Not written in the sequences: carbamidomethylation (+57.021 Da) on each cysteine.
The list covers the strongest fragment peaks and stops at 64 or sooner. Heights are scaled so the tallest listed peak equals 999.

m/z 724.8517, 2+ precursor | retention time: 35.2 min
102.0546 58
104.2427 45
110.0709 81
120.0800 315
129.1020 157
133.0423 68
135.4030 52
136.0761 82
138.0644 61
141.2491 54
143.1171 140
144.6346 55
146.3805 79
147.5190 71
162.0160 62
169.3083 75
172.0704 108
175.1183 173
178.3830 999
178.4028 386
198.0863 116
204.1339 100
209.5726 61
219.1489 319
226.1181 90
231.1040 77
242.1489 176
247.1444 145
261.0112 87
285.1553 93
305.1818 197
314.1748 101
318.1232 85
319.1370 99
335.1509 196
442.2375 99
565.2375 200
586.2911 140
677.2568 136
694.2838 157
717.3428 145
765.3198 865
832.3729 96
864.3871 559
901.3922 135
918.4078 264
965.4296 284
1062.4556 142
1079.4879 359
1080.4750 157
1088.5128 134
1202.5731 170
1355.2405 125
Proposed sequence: VFNGLSNMGSHTGK
Confidence: 0.99
Mods: none
Chemical formula: C61H97N19O20S
Precursor error: +0.7 ppm
Intensity explained: 28%
Protein's organism: Homo sapiens
Precursor neutral mass: 1447.689 Da
Order not shown by the fragments: V1-F2, G4-L5, S6-N7, G9-S10, G13-K14
Assigned peaks:
ion	m/z
H immonium	110.0709
F immonium	120.0800
y1-H2O+	129.1020
y2+	204.1339
a2+	219.1489
b2+	247.1444
internal NGL	285.1553
y3+	305.1818
internal FNG	319.1370
y4+	442.2375
y6+	586.2911
y7+	717.3428
y9-NH3+	901.3922
y9+	918.4078
y11+	1088.5128
y12+	1202.5731

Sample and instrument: The sample is from Homo sapiens. Conditions of this sample: material: facial skin (microdermabrasion sample). The protein sample was treated with trypsin for digestion. The peptide ions were fragmented by HCD; the mass spectrometer was Orbitrap Fusion Lumos.